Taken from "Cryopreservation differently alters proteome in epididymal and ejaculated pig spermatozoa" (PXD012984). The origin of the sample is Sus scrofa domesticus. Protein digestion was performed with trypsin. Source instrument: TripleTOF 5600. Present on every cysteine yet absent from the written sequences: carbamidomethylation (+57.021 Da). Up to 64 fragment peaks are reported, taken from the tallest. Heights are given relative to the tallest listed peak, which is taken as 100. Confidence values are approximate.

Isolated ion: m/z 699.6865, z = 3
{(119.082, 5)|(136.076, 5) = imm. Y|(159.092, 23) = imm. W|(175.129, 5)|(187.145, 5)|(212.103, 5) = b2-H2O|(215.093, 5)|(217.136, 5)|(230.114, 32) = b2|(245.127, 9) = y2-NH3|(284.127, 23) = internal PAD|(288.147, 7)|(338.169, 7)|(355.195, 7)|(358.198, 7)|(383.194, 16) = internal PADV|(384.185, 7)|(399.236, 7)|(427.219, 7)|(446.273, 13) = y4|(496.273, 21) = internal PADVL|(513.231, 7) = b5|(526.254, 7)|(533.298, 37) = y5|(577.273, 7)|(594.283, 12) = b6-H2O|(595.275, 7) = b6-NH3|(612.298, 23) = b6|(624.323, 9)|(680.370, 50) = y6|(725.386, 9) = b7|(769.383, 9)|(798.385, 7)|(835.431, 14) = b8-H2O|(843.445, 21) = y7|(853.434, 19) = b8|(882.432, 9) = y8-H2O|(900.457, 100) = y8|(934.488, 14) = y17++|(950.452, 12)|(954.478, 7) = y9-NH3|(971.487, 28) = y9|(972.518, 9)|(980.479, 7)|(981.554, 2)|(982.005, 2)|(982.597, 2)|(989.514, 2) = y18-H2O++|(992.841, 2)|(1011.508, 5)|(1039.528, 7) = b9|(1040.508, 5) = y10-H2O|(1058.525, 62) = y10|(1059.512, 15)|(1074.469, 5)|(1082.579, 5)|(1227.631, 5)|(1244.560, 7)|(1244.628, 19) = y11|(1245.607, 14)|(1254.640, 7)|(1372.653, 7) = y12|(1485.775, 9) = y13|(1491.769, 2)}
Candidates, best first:
#1 TQPADVLQWSAGYFSALSR (99%)
PTMs: none
Chemical formula: C95H141N25O29
Calculated monoisotopic mass: 2096.0327 Da
Mass error: +2.4 ppm
Backbone bonds with an ion: 12 of 18
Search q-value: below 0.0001
Protein match: Ropporin-1-like protein (ROPN1L, A0A8D1L321)
Residues: 33-51
Organism: Sus scrofa
Measured neutral mass: 2096.038 Da
Order not fixed by the main ion series: T1-Q2, P3-D5, A16-R19